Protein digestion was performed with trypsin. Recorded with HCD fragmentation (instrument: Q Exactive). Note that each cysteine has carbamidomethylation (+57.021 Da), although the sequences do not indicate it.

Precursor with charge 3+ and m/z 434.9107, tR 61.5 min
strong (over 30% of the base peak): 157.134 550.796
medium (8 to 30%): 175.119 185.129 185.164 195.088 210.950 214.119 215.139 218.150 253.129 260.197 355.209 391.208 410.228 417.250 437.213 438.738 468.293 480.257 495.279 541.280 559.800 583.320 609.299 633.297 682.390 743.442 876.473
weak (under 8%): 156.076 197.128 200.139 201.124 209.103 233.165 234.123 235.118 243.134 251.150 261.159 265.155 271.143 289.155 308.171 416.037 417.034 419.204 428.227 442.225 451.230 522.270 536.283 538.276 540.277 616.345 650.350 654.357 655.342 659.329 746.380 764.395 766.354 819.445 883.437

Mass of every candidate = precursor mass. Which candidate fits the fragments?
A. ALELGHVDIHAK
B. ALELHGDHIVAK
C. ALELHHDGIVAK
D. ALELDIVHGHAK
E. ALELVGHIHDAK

Choose A, ALELGHVDIHAK. Matched b and y ion counts: 13 for A, 9 for B, 8 for C, 8 for D and 9 for E.

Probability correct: 99%
Matched peaks: y2 +AK = 218.15 | y3 +H = 355.21 | y4 +I = 468.29 | y5 +D = 583.32 | y6 +V = 682.39 | y7 +H = 819.45 | y7++ = 410.23 | y8 +G = 876.47 | y8++ = 438.74 | y9++ +L = 495.28 | y10++ +E = 559.80 | y11++ +L = 616.35 | b2 +AL = 185.13 | y2-H2O = 200.14 | y2-NH3 = 201.12 | y10-H2O++ = 550.80 | a2 = 157.13 | internal GH = 195.09 | internal HA = 209.10 | internal LE-CO = 215.14 | internal LE = 243.13 | internal IH = 251.15 | internal LGH = 308.17 | internal ELGH = 437.21